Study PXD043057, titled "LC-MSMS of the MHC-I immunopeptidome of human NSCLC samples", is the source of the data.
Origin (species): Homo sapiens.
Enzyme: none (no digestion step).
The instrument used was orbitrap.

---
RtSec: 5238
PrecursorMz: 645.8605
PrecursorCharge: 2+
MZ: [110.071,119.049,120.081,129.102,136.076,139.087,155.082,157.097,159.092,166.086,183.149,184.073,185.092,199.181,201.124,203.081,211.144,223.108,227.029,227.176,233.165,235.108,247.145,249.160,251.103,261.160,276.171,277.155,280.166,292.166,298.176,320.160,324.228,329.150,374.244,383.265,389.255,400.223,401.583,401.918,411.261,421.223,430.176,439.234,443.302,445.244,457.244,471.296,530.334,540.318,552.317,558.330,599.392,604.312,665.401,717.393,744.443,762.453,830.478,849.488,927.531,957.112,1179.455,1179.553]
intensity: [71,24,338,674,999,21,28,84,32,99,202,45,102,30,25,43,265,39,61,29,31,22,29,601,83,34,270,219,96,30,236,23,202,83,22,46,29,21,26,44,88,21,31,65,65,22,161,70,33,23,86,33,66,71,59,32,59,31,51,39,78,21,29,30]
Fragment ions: 120.081 [F immonium]; 136.076 [Y immonium]; 157.097 [internal-SP-CO]; 166.086 [y1]; 183.149 [internal-PL-CO]; 185.092 [internal-SP]; 199.181 [internal-LL-CO]; 211.144 [internal-PL]; 223.108 [internal-YS-CO]; 227.176 [internal-LL]; 233.165 [internal-LF-CO]; 249.160 [a2]; 251.103 [internal-YS]; 261.160 [internal-LF]; 276.171 [internal-FK]; 277.155 [b2]; 280.166 [internal-SPL-H2O]; 292.166 [internal-KY]; 298.176 [internal-SPL]; 324.228 [internal-PLL]; 329.150 [y2]; 374.244 [internal-LLF]; 389.255 [internal-LFK]; 411.261 [internal-SPLL]; 439.234 [y3-H2O]; 457.244 [y3]; 471.296 [internal-PLLF]; 552.317 [internal-LFKY]; 599.392 [internal-PLLFK]; 604.312 [y4]; 717.393 [y5]; 762.453 [internal-PLLFKY]; 830.478 [y6]; 927.531 [y7]
Candidate: IYSPLLFKYF (99%)
PTMs: none
Chemical formula: C68H95N11O14
Monoisotopic mass: 1289.7060 Da
Source protein: Elongator complex protein 4 (ELP4, Q96EB1)
Precursor neutral mass: 1289.706 Da
Order not shown by the fragments: I1-Y2